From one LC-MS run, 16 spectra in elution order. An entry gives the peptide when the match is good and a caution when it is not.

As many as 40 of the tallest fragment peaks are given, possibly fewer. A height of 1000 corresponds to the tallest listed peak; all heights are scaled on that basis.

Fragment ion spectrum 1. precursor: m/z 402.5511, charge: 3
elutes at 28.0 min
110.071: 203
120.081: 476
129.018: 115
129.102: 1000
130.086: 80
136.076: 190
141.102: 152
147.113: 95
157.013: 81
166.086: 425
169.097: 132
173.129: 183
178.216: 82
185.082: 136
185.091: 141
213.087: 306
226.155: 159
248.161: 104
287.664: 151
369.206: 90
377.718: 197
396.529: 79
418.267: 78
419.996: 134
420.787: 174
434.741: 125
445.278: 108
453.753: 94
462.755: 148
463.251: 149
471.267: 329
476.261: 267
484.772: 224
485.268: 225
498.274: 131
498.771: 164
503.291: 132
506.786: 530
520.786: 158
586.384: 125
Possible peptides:
* KTRRPDNTAF | probable
Mods: none
Elemental formula: C51H84N18O16
Precursor mass error: +0.2 ppm
Backbone bonds with an ion: 4 of 9
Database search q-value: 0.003
Stretches of unproven order: K1-D6
Peak identities: imm. F at 120.08, y(1) at 166.09, b(8)-H2O(2+) at 476.26, b(8)(2+) at 485.27, b(6)(2+) at 377.72, b(9)(2+) at 520.79, b(7)(2+) at 434.74, b(6)-NH3(2+) at 369.21

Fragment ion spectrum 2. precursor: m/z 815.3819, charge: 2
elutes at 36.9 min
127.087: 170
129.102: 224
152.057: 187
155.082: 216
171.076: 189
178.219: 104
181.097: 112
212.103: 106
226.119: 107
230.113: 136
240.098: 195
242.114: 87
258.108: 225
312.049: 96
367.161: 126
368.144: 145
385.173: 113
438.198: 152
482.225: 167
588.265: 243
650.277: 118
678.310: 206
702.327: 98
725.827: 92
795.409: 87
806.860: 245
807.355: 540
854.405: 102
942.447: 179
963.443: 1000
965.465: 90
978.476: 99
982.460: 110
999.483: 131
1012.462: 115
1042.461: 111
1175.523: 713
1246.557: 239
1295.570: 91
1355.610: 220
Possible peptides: unknown

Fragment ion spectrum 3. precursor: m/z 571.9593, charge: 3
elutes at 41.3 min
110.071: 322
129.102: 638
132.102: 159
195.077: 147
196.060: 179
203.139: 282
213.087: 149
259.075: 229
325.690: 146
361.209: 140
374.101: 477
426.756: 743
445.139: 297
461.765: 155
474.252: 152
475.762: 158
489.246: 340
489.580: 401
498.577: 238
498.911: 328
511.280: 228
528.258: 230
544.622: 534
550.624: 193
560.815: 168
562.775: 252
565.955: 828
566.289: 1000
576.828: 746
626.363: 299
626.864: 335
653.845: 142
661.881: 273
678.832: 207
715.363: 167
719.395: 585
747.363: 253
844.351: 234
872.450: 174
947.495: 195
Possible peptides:
* EM[Oxidation]DAVGKDGRVISHAI | probable
Mods: oxidation on M2
Elemental formula: C71H120N22O25S
Precursor mass error: +2.6 ppm
Backbone bonds with an ion: 7 of 15
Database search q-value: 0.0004
Stretches of unproven order: E1-M2, G6-D8, G9-H14
Peak identities: precursor-H2O(3+) isotope at 566.29, precursor-H2O(3+) at 565.96, y(11)(2+) at 576.83, y(8)(2+) at 426.76, y(14)(2+) at 719.40, b(3)-H2O at 374.10, y(12)(2+) isotope at 626.86, imm. H at 110.07, y(12)(2+) at 626.36, b(4)-H2O at 445.14, y(2) at 203.14, y(13)(2+) at 661.88, b(14)-H2O(2+) at 747.36, b(8)-H2O at 844.35, b(2)-H2O at 259.08, b(13)-H2O(2+) at 678.83, precursor-CH4SO(3+) at 550.62, y(1) at 132.10, b(2)-CH4SO at 213.09

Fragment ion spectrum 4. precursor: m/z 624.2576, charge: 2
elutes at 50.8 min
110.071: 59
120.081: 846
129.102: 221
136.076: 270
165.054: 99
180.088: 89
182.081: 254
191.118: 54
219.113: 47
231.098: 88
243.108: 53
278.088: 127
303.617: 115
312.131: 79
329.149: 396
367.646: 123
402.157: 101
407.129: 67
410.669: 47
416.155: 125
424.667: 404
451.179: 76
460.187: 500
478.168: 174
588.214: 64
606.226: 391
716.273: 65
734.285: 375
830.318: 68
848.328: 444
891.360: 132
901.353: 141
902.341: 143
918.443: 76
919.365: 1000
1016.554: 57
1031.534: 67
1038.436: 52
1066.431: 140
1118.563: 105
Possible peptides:
* GLEGCLCQDFY | probable
Mods: none
Elemental formula: C54H78N12O18S2
Precursor mass error: +0.6 ppm
Backbone bonds with an ion: 3 of 10
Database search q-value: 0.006
Stretches of unproven order: G1-C5, L6-D9
Peak identities: b(9) at 919.37, imm. F at 120.08, b(5) at 460.19, y(2) at 329.15, imm. Y at 136.08, y(1) at 182.08, b(9)-NH3 at 902.34, b(9)-H2O at 901.35, b(10) at 1066.43, a(10) at 1038.44

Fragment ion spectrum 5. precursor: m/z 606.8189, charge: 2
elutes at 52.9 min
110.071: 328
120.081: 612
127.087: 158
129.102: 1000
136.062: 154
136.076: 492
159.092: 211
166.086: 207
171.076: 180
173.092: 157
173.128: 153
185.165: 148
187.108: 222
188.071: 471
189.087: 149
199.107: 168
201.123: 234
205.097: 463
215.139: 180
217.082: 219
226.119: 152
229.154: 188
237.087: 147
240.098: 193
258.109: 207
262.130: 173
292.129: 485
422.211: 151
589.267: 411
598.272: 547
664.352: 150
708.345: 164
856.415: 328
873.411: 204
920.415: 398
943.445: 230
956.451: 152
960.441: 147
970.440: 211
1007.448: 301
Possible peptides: no confident match

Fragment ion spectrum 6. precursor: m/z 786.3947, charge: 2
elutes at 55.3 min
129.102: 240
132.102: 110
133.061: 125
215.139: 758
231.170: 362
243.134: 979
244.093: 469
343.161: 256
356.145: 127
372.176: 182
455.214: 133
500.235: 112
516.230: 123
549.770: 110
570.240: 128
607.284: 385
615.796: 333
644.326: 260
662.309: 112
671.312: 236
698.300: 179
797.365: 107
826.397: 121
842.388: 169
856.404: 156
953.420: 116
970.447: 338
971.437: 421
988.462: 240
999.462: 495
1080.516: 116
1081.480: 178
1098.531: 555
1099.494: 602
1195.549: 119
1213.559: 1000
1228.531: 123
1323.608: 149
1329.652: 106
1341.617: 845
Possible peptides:
* LEEGSKPEEVDQVL | secure
Mods: none
Elemental formula: C67H110N16O27
Precursor mass error: +1.4 ppm
Backbone bonds with an ion: 9 of 13
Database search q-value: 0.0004
Stretches of unproven order: L1-E2, G4-S5, P7-E9
Peak identities: b(11) at 1213.56, b(2) at 243.13, b(12) at 1341.62, a(2) at 215.14, b(10) at 1098.53, b(9) at 999.46, internal-DQ at 244.09, b(11)(2+) at 607.28, y(2) at 231.17, b(6) at 644.33, internal-VDQ at 343.16, b(12)(2+) at 671.31, b(3) at 372.18, internal-PEEVDQ at 698.30, b(12)-H2O at 1323.61, internal-PEEV at 455.21, internal-PEEVD at 570.24, internal-PEE at 356.15, b(5) at 516.23, b(11)-H2O at 1195.55, b(10)-H2O at 1080.52, b(12)-H2O(2+) at 662.31, b(9)(2+) at 500.24, b(10)(2+) at 549.77, y(1) at 132.10, y(12) at 1329.65

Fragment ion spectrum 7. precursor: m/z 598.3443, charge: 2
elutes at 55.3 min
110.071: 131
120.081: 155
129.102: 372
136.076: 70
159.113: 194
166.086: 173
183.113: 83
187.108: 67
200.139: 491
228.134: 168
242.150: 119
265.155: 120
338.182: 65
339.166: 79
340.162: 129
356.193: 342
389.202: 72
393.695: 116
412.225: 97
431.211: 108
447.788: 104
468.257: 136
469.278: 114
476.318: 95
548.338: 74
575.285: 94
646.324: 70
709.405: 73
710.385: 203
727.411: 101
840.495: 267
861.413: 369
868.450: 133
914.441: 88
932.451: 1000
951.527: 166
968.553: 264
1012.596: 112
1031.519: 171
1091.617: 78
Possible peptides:
* NLQLQPGNAKL | probable
Mods: none
Elemental formula: C52H90N16O16
Precursor mass error: +1.7 ppm
Backbone bonds with an ion: 3 of 10
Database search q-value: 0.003
Stretches of unproven order: N1-L2, Q5-L11
Peak identities: a(2) at 200.14, b(3) at 356.19, y(8) at 840.50, y(9) at 968.55, y(7)-NH3 at 710.39, b(2) at 228.13, y(9)-NH3 at 951.53, internal-PGNAK at 468.26, internal-PGNA at 340.16, b(4) at 469.28, y(7) at 727.41, b(3)-NH3 at 339.17, b(3)-H2O at 338.18

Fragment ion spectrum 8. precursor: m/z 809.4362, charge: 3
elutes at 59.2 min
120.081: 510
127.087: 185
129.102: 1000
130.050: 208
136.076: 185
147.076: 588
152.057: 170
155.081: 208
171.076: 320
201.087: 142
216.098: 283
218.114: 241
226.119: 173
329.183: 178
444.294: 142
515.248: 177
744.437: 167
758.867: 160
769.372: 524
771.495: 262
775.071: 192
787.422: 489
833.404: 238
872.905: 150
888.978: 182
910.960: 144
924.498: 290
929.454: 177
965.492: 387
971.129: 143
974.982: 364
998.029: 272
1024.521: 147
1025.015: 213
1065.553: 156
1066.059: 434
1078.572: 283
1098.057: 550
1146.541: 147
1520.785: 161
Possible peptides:
* ANRGQNQPVLNITNKQAFITAQ | probable
Mods: none
Elemental formula: C104H172N34O33
Precursor mass error: +1.7 ppm
Backbone bonds with an ion: 9 of 21
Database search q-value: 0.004
Stretches of unproven order: A1-Q7, P8-V9, N11-N14, K15-Q16, I19-T20
Peak identities: y(1) at 147.08, b(7) at 769.37, imm. F at 120.08, b(9) at 965.49, b(17)(2+) at 924.50, b(10) at 1078.57, b(18)(2+) at 998.03, y(2) at 218.11, y(1)-NH3 at 130.05, b(16)(2+) at 888.98, internal-NIT at 329.18, b(14) at 1520.79, y(2)-NH3 at 201.09

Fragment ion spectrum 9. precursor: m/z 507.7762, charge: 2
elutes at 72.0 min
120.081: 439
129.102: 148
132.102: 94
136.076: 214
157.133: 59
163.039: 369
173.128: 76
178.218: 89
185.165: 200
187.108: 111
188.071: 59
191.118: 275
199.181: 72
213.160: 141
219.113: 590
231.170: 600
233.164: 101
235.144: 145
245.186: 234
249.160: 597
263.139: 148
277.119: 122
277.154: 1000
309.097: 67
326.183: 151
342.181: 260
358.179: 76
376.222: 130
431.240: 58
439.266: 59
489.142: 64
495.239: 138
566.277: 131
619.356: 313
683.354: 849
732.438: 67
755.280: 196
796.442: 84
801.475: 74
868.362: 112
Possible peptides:
* FAIPM[Oxidation]IHAV | secure
Mods: oxidation on M5
Elemental formula: C48H75N11O11S
Precursor mass error: +1.0 ppm
Backbone bonds with an ion: 4 of 8
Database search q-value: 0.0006
Stretches of unproven order: F1-A2, P4-M5, H7-V9
Peak identities: y(6) at 683.35, b(2) at 219.11, imm. F at 120.08, y(6)-CH4SO at 619.36, a(2) at 191.12, y(6)(2+) at 342.18, y(3) at 326.18, internal-PM[Oxidation]IH at 495.24, internal-PM[Oxidation]IHA at 566.28, y(7) at 796.44, internal-IPM[Oxidation] at 358.18, y(7)-CH4SO at 732.44, y(4) at 439.27

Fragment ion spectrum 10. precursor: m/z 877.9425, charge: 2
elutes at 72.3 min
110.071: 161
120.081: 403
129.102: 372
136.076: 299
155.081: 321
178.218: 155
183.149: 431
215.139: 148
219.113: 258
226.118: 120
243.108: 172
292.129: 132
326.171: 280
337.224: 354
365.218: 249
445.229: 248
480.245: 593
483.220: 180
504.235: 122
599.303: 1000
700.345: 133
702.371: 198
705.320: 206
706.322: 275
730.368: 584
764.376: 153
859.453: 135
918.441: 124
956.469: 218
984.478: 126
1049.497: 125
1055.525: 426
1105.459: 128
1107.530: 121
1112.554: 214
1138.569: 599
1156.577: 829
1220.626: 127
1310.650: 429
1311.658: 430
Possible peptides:
* FAVQFHPEVTPGPIDT | probable
Mods: none
Elemental formula: C82H119N19O24
Precursor mass error: +1.7 ppm
Backbone bonds with an ion: 6 of 15
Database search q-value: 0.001
Stretches of unproven order: F1-A2, V3-H6, P7-E8, P11-G12, P13-T16
Peak identities: y(6) at 599.30, b(10) at 1156.58, b(10)-H2O at 1138.57, internal-PGPID at 480.25, b(6) at 730.37, b(12) isotope at 1311.66, b(12) at 1310.65, b(9) at 1055.53, imm. F at 120.08, internal-PG at 155.08, internal-PEV at 326.17, b(2) at 219.11, internal-PGPI at 365.22, y(4) at 445.23, b(8) at 956.47, a(6) at 702.37, imm. H at 110.07, y(7) at 700.35

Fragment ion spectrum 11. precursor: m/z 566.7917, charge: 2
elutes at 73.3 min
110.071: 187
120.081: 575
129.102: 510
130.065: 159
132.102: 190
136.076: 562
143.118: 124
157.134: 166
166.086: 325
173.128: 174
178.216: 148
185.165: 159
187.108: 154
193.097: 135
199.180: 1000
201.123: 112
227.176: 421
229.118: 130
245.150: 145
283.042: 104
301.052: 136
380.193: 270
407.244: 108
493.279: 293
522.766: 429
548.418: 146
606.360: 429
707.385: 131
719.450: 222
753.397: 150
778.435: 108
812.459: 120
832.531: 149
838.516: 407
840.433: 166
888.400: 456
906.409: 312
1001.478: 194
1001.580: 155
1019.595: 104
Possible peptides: unidentified

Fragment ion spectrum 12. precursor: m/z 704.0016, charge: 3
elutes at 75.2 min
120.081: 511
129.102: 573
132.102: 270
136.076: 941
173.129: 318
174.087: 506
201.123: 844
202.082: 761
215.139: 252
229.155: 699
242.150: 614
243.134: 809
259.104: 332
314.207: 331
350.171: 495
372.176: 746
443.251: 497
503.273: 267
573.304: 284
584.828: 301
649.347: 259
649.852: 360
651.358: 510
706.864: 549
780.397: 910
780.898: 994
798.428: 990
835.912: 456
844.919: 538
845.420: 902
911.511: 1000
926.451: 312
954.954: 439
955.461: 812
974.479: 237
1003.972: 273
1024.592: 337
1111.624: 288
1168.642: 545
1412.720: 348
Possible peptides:
* NSGYEFDEGSIIFNKFRS | secure
Mods: none
Elemental formula: C95H136N24O31
Precursor mass error: +1.2 ppm
Backbone bonds with an ion: 12 of 17
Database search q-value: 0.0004
Stretches of unproven order: N1-S2, N14-S18
Peak identities: y(7) at 911.51, y(13)(2+) isotope at 780.90, y(6) at 798.43, imm. Y at 136.08, y(13)(2+) at 780.40, y(14)(2+) isotope at 845.42, internal-SI at 201.12, y(16)(2+) isotope at 955.46, b(2) at 202.08, y(12)(2+) at 706.86, y(10) at 1168.64, y(14)(2+) at 844.92, imm. F at 120.08, y(5) at 651.36, a(2) at 174.09, y(14)-H2O(2+) at 835.91, y(16)(2+) at 954.95, y(11)(2+) isotope at 649.85, y(12) at 1412.72, y(8) at 1024.59, b(3) at 259.10, internal-SII at 314.21, internal-SI-CO at 173.13, y(15)(2+) at 926.45, y(10)(2+) at 584.83, y(9) at 1111.62, y(11)(2+) at 649.35

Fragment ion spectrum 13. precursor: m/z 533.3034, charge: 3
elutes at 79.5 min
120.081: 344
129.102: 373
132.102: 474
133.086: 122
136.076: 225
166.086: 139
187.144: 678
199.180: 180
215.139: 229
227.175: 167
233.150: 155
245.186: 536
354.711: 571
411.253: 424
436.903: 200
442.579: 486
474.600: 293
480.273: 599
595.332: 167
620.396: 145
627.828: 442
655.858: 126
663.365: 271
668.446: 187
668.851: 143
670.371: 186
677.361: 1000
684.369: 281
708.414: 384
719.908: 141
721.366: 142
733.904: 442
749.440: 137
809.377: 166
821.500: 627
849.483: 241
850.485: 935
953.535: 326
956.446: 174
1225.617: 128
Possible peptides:
* KDLGEEHFKGLVLI | probable
Mods: none
Elemental formula: C74H120N18O21
Precursor mass error: +0.5 ppm
Backbone bonds with an ion: 5 of 13
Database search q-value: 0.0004
Stretches of unproven order: K1-H7, K9-L11
Peak identities: b(12)(2+) at 677.36, y(2) at 245.19, y(1) at 132.10, b(11)(2+) at 627.83, b(13)(2+) at 733.90, imm. F at 120.08, b(8) at 956.45, y(2)-H2O at 227.18, b(7) at 809.38, b(12)-NH3(2+) at 668.85

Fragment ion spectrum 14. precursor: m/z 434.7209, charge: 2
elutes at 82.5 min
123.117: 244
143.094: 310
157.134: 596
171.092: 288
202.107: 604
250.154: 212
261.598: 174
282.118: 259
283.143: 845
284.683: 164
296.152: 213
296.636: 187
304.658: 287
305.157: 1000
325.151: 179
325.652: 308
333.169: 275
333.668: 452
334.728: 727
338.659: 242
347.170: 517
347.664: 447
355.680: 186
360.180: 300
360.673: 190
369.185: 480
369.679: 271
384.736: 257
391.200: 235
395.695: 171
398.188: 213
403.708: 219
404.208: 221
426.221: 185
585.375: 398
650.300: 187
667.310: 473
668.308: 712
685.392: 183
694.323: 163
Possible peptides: none found

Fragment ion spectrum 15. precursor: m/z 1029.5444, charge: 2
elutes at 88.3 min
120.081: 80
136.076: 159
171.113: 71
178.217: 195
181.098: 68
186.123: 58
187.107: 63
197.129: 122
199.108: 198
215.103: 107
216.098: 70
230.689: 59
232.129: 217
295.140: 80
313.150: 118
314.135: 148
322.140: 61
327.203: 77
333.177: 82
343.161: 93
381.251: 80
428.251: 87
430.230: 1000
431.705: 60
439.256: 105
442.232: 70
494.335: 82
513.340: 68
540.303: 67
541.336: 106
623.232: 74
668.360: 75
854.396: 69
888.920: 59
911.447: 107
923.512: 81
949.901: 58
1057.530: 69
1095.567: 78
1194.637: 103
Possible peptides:
* ALPVIETQAGDVSAYIPTNV | probable
Mods: none
Elemental formula: C92H148N22O31
Precursor mass error: +3.0 ppm
Backbone bonds with an ion: 8 of 19
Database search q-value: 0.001
Stretches of unproven order: A1-V4, E6-A9, G10-D11, S13-I16, N19-V20
Peak identities: y(4) at 430.23, y(2) at 232.13, internal-PT at 199.11, imm. Y at 136.08, internal-PV at 197.13, internal-PTN at 313.15, y(2)-NH3 at 215.10, internal-PVIE at 439.26, b(12) at 1194.64, internal-AGDV at 343.16, y(3) at 333.18, b(5) at 494.34, b(9) at 923.51, internal-PTN-H2O at 295.14, b(4) at 381.25, b(11) at 1095.57, internal-PVIETQ at 668.36, internal-PT-CO at 171.11, internal-TN at 216.10, internal-PT-H2O at 181.10, internal-PVIET at 540.30, internal-VS at 187.11, internal-SAY at 322.14

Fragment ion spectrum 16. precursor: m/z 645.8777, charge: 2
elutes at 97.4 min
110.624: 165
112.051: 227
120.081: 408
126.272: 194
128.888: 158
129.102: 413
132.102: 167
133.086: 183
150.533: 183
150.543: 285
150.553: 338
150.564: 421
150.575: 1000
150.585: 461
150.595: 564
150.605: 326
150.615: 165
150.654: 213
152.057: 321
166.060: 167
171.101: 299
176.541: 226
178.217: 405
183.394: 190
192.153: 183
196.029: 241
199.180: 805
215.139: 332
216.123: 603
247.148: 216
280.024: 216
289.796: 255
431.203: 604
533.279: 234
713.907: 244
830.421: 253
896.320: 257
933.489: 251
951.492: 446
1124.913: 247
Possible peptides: unknown

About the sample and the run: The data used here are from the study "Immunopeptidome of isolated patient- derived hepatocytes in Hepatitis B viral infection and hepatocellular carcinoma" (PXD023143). Sample source (organism): Homo sapiens. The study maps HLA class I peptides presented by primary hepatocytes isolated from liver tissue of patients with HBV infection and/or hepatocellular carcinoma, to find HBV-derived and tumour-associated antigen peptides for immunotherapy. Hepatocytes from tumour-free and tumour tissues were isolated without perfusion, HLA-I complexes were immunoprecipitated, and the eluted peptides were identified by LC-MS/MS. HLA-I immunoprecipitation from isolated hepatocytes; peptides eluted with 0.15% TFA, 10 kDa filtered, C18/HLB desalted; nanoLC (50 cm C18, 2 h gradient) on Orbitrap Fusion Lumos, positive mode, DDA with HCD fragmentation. Conditions of this sample: extract: HLA-I bound peptides (immunoprecipitation). The peptides were measured without protease digestion. MS/MS on Orbitrap Fusion Lumos, fragmentation by HCD.